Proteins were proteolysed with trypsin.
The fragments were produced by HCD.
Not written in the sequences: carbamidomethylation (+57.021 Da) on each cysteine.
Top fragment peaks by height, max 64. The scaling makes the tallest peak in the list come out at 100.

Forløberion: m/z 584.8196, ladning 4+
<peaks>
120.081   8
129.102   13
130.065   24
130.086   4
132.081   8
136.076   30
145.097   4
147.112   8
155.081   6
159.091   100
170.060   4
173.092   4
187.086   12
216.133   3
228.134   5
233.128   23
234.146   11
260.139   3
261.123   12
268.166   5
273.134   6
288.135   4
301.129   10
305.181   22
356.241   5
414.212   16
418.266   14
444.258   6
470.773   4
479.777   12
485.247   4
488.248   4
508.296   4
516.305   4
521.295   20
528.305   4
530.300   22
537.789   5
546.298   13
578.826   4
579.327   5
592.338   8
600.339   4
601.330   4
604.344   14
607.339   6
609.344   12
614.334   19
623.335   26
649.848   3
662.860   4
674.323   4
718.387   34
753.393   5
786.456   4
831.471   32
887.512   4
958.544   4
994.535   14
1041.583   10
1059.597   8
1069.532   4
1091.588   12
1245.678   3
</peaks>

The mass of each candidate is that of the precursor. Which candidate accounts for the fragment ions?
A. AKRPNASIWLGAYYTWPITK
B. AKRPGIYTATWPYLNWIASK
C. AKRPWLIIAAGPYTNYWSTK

AKRPGIYTATWPYLNWIASK, choice B.

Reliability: firm
Interpreted peaks: 129.102 -> y1-H2O+, 130.086 -> y1-NH3+, 136.076 -> imm Y, 145.097 -> int(TA-CO), 147.112 -> y1+, 155.081 -> int(PG), 159.091 -> imm W, 173.092 -> int(TA), 216.133 -> y2-H2O+, 228.134 -> int(LN), 233.128 -> int(PY-CO), 234.146 -> y2+, 260.139 -> int(TW-CO), 261.123 -> int(PY), 268.166 -> int(PGI), 273.134 -> int(NW-CO), 288.135 -> int(TW), 301.129 -> int(NW), 305.181 -> y3+, 356.241 -> b3+, 414.212 -> int(LNW), 418.266 -> y4+, 444.258 -> b8++, 470.773 -> b9-H2O++, 479.777 -> b9++, 485.247 -> int(NWIA), 488.248 -> int(PYLN), 521.295 -> b10-H2O++, 530.300 -> b10++, 537.789 -> y9-NH3++, 546.298 -> y9++, 604.344 -> y5+, 614.334 -> b11-H2O++, 623.335 -> b11++, 662.860 -> b12-H2O++, 718.387 -> y6+, 753.393 -> b13++, 786.456 -> b7+, 831.471 -> y7+, 887.512 -> b8+, 958.544 -> b9+, 994.535 -> y8+, 1041.583 -> b10-H2O+, 1059.597 -> b10+, 1091.588 -> y9+, 1245.678 -> b11+